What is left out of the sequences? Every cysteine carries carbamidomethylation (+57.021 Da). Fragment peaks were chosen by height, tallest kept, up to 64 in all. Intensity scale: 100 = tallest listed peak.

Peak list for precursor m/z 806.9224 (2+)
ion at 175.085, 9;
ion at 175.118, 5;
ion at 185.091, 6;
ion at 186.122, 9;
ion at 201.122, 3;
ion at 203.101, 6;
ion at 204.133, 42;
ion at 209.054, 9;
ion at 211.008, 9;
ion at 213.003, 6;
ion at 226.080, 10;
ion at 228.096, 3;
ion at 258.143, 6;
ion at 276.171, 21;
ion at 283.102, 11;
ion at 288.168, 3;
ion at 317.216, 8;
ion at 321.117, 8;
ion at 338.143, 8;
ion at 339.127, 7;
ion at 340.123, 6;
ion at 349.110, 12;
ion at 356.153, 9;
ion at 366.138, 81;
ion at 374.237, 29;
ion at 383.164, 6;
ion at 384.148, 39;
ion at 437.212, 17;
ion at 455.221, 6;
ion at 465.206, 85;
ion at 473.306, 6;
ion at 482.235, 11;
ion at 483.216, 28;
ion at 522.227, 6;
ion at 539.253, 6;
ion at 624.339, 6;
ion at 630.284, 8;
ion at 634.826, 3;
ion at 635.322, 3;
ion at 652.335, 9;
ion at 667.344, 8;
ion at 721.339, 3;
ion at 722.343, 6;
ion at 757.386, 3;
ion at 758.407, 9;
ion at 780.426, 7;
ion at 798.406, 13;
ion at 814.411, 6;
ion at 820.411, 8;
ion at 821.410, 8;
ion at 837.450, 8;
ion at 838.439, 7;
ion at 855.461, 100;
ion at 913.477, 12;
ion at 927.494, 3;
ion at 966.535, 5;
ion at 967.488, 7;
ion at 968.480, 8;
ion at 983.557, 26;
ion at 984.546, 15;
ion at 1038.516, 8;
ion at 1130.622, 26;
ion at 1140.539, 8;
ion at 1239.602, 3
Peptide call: [Gln->pyro-Glu]-QNGTVFKPGNNVGIGK
Chance of being right: 99%
Calculated monoisotopic mass: 1611.8369 Da
Precursor error: -4.1 ppm
Matched intensity: 72%
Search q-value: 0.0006
Measured neutral mass: 1611.830 Da
Peak assignments:
m/z 186.122: y_2-H2O
m/z 201.122: internal TV
m/z 204.133: y_2
m/z 209.054: b_2-NH3
m/z 226.080: b_2
m/z 258.143: internal GTV
m/z 276.171: internal FK
m/z 283.102: b_3
m/z 317.216: y_3
m/z 356.153: a_4
m/z 366.138: b_4-H2O
m/z 374.237: y_4
m/z 383.164: internal PGNN
m/z 384.148: b_4
m/z 455.221: a_5
m/z 465.206: b_5-H2O
m/z 473.306: y_5
m/z 482.235: internal PGNNV
m/z 483.216: b_5
m/z 539.253: internal PGNNVG
m/z 630.284: b_6
m/z 758.407: y_8
m/z 798.406: prec-NH3^2
m/z 838.439: y_9-NH3
m/z 855.461: y_9
m/z 966.535: y_10-NH3
m/z 983.557: y_10
m/z 1130.622: y_11
m/z 1140.539: b_11
m/z 1239.602: b_12

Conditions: enzyme=trypsin. Recorded with HCD fragmentation (instrument: Q Exactive).